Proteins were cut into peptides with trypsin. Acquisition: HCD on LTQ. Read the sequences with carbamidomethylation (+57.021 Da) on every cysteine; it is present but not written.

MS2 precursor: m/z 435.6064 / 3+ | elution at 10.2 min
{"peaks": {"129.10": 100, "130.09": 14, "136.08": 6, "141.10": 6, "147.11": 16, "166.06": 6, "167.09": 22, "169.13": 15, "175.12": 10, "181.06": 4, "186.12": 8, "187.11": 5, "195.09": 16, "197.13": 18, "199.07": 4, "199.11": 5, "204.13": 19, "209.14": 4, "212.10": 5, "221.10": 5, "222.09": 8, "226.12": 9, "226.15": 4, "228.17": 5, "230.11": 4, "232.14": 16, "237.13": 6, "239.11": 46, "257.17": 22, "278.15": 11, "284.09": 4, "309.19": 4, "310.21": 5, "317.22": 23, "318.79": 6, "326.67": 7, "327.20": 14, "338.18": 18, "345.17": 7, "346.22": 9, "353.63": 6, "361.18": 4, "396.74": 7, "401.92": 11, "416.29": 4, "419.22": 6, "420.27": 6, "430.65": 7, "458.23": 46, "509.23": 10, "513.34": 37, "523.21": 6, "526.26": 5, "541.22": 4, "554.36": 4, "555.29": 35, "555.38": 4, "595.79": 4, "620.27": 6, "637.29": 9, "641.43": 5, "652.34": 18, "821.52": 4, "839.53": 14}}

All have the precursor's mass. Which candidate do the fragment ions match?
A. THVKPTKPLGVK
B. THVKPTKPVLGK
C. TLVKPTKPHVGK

The peptide is THVKPTKPVLGK (B).

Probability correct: 99%
Assigned peaks: 147.11: y1; 204.13: y2; 317.22: y3; 416.29: y4; 513.34: y5; 257.17: y5++; 641.43: y6; 839.53: y8; 420.27: y8++; 401.92: y11+++; 239.11: b2; 338.18: b3; 396.74: b7++; 129.10: y1-H2O; 130.09: y1-NH3; 186.12: y2-H2O; 187.11: y2-NH3; 821.52: y8-H2O; 221.10: b2-H2O; 309.19: internal KPT-H2O; 310.21: internal PVL; 327.20: internal KPT